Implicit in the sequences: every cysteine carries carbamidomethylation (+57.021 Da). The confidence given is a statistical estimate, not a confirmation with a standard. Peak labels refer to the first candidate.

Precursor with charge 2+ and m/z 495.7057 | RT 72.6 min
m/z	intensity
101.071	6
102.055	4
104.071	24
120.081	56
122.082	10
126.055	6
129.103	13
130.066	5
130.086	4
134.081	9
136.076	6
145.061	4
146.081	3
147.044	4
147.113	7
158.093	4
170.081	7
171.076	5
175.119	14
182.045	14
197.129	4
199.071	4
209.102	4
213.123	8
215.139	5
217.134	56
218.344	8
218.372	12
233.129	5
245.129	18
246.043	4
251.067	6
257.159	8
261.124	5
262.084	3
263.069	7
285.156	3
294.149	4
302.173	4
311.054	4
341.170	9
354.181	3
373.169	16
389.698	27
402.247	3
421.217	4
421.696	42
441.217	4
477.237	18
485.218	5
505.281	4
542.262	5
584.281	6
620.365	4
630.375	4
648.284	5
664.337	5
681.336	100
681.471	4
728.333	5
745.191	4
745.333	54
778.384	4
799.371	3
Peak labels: 147.11 (y1+ +K); 294.15 (y2+ +M[+15.9949]); 441.22 (y3+ +F); 542.26 (y4+ +T); 728.33 (y5+ +W); 263.07 (b2+ +DM[+15.9949]); 129.10 (y1-H2O+); 130.09 (y1-NH3+); 199.07 (b2-CH4SO+); 120.08 (imm(F))
Suggested sequence: DM[+15.9949]WTFM[+15.9949]K, 90%
Elemental formula: C44H63N9O13S2
Calculated monoisotopic mass: 989.3987 Da
Intensity explained: 15%
Bond coverage: 5 of 6
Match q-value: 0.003
Taxon: Homo sapiens
Neutral mass: 989.397 Da

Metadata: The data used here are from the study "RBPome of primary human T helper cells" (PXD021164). Source organism: Homo sapiens. The sample: material: induced regulatory CD4+ T cells; treatment: UV crosslinking; extract: oligo-dT RNA interactome capture eluate, RNase treated. The peptides come from proteins digested with trypsin. Measured on Q Exactive HF (HCD).